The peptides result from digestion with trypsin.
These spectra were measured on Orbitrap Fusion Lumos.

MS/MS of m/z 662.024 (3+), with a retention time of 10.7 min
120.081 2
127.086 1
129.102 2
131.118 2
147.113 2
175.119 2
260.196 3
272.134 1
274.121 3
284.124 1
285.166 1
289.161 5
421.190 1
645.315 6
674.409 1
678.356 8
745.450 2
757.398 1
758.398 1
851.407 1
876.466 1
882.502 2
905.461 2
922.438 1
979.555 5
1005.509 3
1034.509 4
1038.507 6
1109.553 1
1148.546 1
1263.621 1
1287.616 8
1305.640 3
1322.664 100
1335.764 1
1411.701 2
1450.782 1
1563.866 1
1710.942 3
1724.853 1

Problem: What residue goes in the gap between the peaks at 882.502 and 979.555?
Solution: The gap comes to 97.053. The residue that fits is proline (P), residue mass 97.053.

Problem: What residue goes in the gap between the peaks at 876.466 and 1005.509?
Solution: With a residue mass of 129.043, glutamate (E) matches the gap of 129.043.

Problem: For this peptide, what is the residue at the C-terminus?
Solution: That is lysine (K).

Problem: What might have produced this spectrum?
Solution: LC(+57.02)FLDKVEPHATIAEIK
Probability correct: 99%

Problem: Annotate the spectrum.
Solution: 120.081 imm. F | 129.102 y1-18 | 147.113 y1 | 260.196 y2 | 274.121 b2 | 421.190 b3 | 674.409 y6 | 745.450 y7 | 876.466 b7 | 882.502 y8 | 979.555 y9 | 1005.509 b8 | 1335.764 y12 | 1411.701 b12 | 1450.782 y13 | 1563.866 y14 | 1710.942 y15 | 1724.853 b15

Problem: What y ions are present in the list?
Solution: y1, y2, y6, y7, y8, y9, y12, y13, y14 and y15.

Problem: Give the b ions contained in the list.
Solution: b2, b3, b7, b8, b12 and b15.

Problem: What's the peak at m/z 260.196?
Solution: Assignment for m/z 260.196: y2, i.e. the last 2 residues (IK), charge 1+.